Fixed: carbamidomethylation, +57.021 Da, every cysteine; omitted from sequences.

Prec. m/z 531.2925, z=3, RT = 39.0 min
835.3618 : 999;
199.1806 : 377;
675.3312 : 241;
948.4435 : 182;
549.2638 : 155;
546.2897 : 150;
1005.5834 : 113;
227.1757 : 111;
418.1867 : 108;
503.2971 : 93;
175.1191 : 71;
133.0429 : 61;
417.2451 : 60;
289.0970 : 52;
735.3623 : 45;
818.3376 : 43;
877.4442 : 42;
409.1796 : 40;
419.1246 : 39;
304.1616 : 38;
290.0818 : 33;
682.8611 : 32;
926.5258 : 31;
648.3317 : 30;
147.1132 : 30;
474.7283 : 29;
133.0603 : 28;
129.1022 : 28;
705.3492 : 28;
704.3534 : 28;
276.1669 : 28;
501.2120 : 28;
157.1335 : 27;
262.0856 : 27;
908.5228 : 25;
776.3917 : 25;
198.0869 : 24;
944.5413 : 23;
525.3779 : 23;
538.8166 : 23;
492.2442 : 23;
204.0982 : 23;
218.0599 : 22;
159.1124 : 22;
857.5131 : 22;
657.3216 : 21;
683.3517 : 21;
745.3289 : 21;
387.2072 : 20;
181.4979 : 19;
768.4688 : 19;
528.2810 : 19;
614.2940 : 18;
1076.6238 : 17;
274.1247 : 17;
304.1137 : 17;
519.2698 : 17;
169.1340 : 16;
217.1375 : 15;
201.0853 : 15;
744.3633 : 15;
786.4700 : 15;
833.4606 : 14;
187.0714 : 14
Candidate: KGLLLSSSASVGSETR
Reliability: 90%
Not ruled out: none
PTMs: none
Monoisotopic mass: 1590.8577 Da
Mass error: -1.3 ppm
Share of listed intensity explained: 12%
Source protein: Tyrosine kinase-like (TKL) protein (TGME49_301270, A0A125YK18)
Precursor neutral mass: 1590.856 Da
Residues whose order the peaks leave open: K1-L5, S13-E14
Fragment annotation:
175.1191,y1
276.1669,y2
492.2442,y4
549.2638,y5
648.3317,y6
735.3623,y7
525.3779,b5
786.4700,b8
857.5131,b9
944.5413,b10
768.4688,b8-18
926.5258,b10-18
Another precursor seems to contribute: LLCEEIER (2+), giving b2 227.1757, y2 304.1616, b3 387.2072, y3 417.2451, y4 546.2897, y5 675.3312, y6 835.3618, y7 948.4435

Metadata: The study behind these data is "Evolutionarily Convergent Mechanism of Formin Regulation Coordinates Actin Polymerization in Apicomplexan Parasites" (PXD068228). Source organism: Toxoplasma gondii ME49. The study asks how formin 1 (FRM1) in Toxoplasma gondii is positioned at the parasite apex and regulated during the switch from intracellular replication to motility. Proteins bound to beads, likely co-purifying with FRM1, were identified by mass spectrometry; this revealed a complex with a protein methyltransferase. Sample conditions: strain: ME49; extract: in-gel tryptic digest. Protease used: trypsin. Mass spectrometer: Orbitrap Eclipse.